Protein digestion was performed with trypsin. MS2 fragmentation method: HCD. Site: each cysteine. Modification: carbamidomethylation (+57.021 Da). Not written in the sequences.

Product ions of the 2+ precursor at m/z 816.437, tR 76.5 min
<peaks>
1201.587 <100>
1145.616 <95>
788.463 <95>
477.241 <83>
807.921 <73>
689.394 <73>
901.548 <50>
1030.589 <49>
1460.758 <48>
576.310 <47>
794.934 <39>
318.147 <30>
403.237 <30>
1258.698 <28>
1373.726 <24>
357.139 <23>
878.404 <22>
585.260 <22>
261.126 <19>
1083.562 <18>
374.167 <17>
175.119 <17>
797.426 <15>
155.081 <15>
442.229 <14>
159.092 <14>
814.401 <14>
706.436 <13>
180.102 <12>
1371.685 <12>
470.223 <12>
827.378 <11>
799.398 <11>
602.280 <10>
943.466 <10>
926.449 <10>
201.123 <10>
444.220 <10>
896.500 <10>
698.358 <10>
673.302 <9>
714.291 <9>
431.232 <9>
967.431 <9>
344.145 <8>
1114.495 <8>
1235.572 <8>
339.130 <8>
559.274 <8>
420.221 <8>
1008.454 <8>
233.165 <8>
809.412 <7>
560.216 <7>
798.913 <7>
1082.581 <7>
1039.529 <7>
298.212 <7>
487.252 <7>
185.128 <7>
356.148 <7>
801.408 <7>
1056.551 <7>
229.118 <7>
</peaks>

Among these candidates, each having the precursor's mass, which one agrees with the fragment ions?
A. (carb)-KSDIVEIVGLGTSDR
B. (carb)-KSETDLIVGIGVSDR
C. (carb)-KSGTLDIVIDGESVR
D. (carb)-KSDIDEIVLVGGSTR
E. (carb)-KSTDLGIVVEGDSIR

Result: D, (carb)-KSDIDEIVLVGGSTR. Looking at matched b and y ions, we get 7 for A, 3 for B, 3 for C, 17 for D and 3 for E.

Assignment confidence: 0.99
Annotation:
- y11, 1145.62
- y8, 788.46
- y5, 477.24
- precursor-NH3 2+, 807.92
- y7, 689.39
- y9, 901.55
- y10, 1030.59
- y14, 1460.76
- y6, 576.31
- y12, 1258.70
- y13, 1373.73
- b3-NH3, 357.14
- b3, 374.17
- y1, 175.12
- b4-NH3, 470.22
- b7-NH3, 827.38
- b5, 602.28
- b8, 943.47
- b8-NH3, 926.45
- internal-DI-CO, 201.12
- b6-NH3, 714.29
- internal-DID, 344.15
- y4, 420.22
- b9-NH3, 1039.53
- b4, 487.25
- b9, 1056.55
- internal-DI, 229.12